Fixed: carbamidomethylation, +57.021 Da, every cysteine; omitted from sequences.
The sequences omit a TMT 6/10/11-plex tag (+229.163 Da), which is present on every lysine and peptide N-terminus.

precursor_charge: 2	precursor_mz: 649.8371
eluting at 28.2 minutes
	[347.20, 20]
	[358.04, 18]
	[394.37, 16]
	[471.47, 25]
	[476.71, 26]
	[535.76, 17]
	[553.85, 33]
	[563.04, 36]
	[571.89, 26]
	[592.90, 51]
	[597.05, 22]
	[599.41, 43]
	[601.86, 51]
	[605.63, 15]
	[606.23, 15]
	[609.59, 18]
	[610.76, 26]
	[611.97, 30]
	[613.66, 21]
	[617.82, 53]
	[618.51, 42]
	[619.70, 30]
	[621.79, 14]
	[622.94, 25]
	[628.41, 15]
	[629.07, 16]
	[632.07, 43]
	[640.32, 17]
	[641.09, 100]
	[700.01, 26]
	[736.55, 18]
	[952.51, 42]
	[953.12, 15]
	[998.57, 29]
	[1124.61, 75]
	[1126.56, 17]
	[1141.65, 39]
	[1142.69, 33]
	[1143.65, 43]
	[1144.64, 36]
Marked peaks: 347.20: y3 +GDR | 998.57: y9 | 358.04: b2 +AG | 599.41: b4 +LQ | 736.55: b5 +H | 952.51: b7 +SE | 1124.61: b9 +GD | 471.47: b3 or y8²⁺ | 563.04: y5 or b9²⁺ | 641.09: p-H2O²⁺
Shortlist: {"AGLQHSEGDR": 0.99}
Theoretical neutral mass: 1297.6578 Da
Error: +1.4 ppm
Bond coverage: 6 of 9
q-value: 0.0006
From protein: tRNA-dihydrouridine(47) synthase [NAD(P)(+)] (PAPYR_9783, A0ABQ8UD54)
Location: 1373-1382
Precursor neutral mass: 1297.660 Da
Residues the ladder does not order: L3-Q4, S6-E7, G8-D9

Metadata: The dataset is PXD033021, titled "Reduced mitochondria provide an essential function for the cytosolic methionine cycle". The sample is from Paratrimastix pyriformis. Sample conditions: material: cells; tmt channels: differential centrifugation subcellular fractions (LOPIT). Digestion of the proteins employed trypsin. Fragmentation: CID; instrument: Orbitrap Fusion. Fragment tolerance: 0.5 m/z.